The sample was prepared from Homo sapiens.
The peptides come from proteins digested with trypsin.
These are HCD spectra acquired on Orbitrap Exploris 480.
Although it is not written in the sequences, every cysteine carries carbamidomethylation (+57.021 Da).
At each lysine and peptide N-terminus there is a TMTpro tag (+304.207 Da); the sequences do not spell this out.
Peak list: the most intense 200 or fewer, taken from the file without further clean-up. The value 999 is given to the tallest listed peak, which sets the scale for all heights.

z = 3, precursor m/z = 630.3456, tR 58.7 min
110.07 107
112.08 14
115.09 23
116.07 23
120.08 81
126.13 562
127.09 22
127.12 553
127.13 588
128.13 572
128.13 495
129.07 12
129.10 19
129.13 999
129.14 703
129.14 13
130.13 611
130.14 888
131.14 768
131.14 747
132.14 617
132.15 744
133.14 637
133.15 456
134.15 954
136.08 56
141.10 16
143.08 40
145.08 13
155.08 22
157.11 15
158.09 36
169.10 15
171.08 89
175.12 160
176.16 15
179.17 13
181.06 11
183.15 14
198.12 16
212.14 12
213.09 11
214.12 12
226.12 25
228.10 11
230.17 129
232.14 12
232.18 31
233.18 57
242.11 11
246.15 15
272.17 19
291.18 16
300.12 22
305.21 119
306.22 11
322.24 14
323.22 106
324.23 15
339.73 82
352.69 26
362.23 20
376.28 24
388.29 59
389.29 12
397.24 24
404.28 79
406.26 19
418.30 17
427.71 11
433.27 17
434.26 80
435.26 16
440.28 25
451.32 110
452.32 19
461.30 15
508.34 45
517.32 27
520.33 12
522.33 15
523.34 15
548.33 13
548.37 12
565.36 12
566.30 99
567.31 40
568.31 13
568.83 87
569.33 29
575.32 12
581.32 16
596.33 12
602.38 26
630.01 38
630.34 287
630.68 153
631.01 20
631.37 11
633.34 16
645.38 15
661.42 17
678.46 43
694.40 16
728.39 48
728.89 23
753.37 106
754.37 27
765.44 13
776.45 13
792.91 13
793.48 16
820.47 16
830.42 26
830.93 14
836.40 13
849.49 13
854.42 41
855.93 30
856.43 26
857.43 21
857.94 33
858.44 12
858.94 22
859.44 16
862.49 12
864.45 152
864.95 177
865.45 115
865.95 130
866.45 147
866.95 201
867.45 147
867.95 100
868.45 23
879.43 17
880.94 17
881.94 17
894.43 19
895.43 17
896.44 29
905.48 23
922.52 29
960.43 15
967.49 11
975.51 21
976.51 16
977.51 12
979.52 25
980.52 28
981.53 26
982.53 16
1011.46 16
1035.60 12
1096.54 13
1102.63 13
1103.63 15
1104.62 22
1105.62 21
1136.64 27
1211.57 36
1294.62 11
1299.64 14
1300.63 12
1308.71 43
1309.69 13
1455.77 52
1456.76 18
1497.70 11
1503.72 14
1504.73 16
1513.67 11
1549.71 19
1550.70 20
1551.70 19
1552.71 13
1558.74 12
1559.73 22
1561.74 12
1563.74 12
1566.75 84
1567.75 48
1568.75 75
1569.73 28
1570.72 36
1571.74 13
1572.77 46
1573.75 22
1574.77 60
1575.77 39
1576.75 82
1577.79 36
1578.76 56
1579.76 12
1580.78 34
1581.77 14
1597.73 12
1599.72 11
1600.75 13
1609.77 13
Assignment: EFGN(+0.98)TLEDKAR
ID confidence: high
Modified residues: deamidation on N4 | Chemical formula: C70[13C]14H135N17[15N]4O27 | Theoretical neutral mass: 1888.0187 Da | Intensity explained: 73% | Backbone bonds with an ion: 9 of 10 | Protein match: Apolipoprotein C-I (APOC1, P02654) | Residues: 39-49 | Neutral mass: 1888.015 Da
Fragment ions: {"175.12": "y1", "246.15": "y2", "678.46": "y3", "339.73": "y3++", "793.48": "y4", "397.24": "y4++", "922.52": "y5", "1035.60": "y6", "1136.64": "y7", "568.83": "y7++", "1308.71": "y9", "1455.77": "y10", "728.39": "y10++", "434.26": "b1", "581.32": "b2", "753.37": "b4", "854.42": "b5", "967.49": "b6", "1096.54": "b7", "1211.57": "b8", "157.11": "y1-H2O", "158.09": "y1-NH3", "661.42": "y3-NH3", "776.45": "y4-NH3", "836.40": "b5-H2O", "406.26": "a1", "630.34": "precursor+++", "120.08": "imm(F)", "305.21": "intact tag", "126.13": "reporter", "127.12": "reporter", "127.13": "reporter", "128.13": "reporter", "128.13": "reporter", "129.13": "reporter", "129.14": "reporter", "129.14": "reporter", "130.13": "reporter", "130.14": "reporter", "131.14": "reporter", "131.14": "reporter", "132.14": "reporter", "132.15": "reporter", "133.14": "reporter", "133.15": "reporter", "134.15": "reporter", "306.22": "intact tag M+1", "435.26": "b1 M+1", "569.33": "y7++ M+1", "630.68": "precursor+++ M+1", "631.01": "precursor+++ M+2", "728.89": "y10++ M+1"}